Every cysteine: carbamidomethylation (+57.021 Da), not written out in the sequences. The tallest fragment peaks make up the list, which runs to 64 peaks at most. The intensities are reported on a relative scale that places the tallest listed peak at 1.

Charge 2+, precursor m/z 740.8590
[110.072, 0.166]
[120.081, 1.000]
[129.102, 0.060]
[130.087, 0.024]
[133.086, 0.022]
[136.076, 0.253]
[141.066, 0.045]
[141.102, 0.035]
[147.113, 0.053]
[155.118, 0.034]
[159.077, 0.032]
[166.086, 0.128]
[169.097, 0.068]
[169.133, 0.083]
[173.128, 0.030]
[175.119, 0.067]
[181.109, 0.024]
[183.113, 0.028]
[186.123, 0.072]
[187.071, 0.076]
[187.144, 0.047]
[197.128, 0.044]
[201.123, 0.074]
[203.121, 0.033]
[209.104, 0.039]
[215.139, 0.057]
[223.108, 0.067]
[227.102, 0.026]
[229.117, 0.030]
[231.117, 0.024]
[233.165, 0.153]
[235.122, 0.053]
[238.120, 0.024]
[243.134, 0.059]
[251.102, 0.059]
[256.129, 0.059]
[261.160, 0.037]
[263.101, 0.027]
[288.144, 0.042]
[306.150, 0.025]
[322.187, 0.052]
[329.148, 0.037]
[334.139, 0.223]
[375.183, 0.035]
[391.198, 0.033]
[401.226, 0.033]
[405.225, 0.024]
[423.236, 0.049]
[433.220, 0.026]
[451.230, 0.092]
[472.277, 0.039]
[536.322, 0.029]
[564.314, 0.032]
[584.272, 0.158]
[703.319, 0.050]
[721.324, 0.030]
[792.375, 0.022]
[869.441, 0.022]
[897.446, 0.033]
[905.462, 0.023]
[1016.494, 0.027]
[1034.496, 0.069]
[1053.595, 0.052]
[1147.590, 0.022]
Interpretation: ADFIELAHPASYF
Match confidence: 99%
Modifications: none
Precursor error: +0.0 ppm
Bonds covered: 9 of 12
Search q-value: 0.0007
Precursor neutral mass: 1479.703 Da
Peak assignments: {"120.081": "immonium F", "136.076": "immonium Y", "334.139": "b3", "110.072": "immonium H", "584.272": "y5", "233.165": "int. FI-28", "166.086": "y1", "451.230": "int. ELAH", "187.071": "b2", "1034.496": "y9", "169.097": "int. PA", "223.108": "int. SY-28", "251.102": "int. SY", "256.129": "int. PAS", "243.134": "int. IE", "215.139": "int. IE-28", "322.187": "int. LAH", "703.319": "y6-18", "209.104": "int. AH", "329.148": "y2", "261.160": "int. FI", "141.102": "int. PA-28", "897.446": "b8", "159.077": "a2", "721.324": "y6", "263.101": "int. DF", "1016.494": "y9-18", "238.120": "int. PAS-18", "181.109": "int. AH-28", "905.462": "y8", "1147.590": "y10", "792.375": "y7"}

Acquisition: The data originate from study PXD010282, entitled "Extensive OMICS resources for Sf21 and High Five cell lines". Species listed for the study: Spodoptera frugiperda and Trichoplusia ni. Sample details: strain: Sf21; material: cells; extract: tryptic peptides, high pH reversed-phase prefractionated; method: MaxQuant Andromeda peak list, HCD FTMS. Enzyme used for proteolysis: trypsin. Processing: isotope clusters collapsed and converted to charge 1; other peaks left as measured.